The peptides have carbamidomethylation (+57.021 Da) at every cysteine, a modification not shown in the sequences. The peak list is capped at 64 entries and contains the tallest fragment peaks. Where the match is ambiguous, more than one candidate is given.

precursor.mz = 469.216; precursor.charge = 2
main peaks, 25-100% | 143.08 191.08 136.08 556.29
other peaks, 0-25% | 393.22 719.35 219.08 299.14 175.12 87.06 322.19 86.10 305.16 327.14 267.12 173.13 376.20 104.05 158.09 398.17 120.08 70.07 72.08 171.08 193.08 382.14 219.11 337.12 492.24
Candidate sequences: {"SMYYAFR": "99%"}
Mods: none
Chemical formula: C44H60N10O11S
Theoretical neutral mass: 936.4164 Da
Explained intensity: 64%
Bonds covered: 5 of 6
Protein: Large ribosomal subunit protein bL20 (rplT, P56045)
Organism: Helicobacter pylori
Measured neutral mass: 936.417 Da
Interpreted peaks:
ion	m/z
M immonium	104.05
F immonium	120.08
Y immonium	136.08
y1-NH3	158.09
y1	175.12
a2	191.08
b2	219.08
internal AF	219.11
internal YY-CO	299.14
y2-NH3	305.16
y2	322.19
internal YY	327.14
y3-NH3	376.20
b3	382.14
y3	393.22
internal YYA	398.17
y4	556.29
y5	719.35

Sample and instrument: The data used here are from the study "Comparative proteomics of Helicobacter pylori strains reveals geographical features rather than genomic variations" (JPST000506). Recorded for this sample: organism: Helicobacter pylori. Peptides were produced with trypsin as the protease.